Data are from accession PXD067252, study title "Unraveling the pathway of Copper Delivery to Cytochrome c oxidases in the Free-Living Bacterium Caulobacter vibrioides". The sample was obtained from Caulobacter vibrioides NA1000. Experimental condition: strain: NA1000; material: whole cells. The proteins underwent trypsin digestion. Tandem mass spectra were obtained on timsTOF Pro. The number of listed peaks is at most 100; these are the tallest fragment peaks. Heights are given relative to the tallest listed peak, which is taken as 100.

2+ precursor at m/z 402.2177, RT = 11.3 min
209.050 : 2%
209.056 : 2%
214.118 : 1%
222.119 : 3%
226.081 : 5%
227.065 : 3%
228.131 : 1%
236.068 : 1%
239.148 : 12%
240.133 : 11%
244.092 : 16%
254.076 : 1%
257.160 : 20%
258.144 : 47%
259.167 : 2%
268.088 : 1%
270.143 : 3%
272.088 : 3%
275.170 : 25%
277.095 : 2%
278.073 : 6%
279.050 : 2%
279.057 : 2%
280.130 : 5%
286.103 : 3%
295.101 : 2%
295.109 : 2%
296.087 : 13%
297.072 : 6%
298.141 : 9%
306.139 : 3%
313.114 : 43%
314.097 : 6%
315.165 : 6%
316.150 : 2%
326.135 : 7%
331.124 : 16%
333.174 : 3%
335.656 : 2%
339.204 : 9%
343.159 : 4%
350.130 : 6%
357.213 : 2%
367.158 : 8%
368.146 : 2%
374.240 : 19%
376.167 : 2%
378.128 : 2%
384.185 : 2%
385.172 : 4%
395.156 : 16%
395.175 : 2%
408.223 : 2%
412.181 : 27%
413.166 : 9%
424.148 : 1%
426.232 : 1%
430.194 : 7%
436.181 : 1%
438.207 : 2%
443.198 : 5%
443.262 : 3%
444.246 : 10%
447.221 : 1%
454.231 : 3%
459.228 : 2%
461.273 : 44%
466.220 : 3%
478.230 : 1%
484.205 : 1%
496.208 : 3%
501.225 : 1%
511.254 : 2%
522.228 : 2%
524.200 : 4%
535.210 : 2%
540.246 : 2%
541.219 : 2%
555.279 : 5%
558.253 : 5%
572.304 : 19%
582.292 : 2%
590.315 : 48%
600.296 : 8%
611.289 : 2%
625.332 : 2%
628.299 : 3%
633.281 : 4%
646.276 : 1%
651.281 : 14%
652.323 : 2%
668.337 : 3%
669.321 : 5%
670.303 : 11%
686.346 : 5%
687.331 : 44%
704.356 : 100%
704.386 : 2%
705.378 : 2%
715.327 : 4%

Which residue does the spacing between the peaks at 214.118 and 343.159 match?
The step is 129.041; glutamate (E) has residue mass 129.043 and matches it.

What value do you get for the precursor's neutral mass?
With 1.00728 as the proton mass, (m/z − 1.00728) × 2 = 802.421 Da.

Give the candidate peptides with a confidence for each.
VNESVQK
Match confidence: 0.99
Also possible: -

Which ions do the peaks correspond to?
{"214.12": "b2", "226.08": "internal-NE-H2O", "244.09": "internal-NE", "257.16": "y2-H2O", "258.14": "y2-NH3", "275.17": "y2", "298.14": "internal-ESV-H2O", "313.11": "internal-NES-H2O", "315.17": "a3", "316.15": "internal-ESV", "326.14": "b3-NH3", "331.12": "internal-NES", "343.16": "b3", "357.21": "y3-NH3", "374.24": "y3", "412.18": "b4-H2O", "413.17": "b4-NH3", "430.19": "b4", "443.26": "y4-H2O", "444.25": "y4-NH3", "461.27": "y4", "511.25": "b5-H2O", "572.30": "y5-H2O", "590.32": "y5", "686.35": "y6-H2O", "687.33": "y6-NH3", "704.36": "y6"}

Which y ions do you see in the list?
y2, y3, y4, y5 and y6.

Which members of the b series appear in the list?
b2, b3 and b4.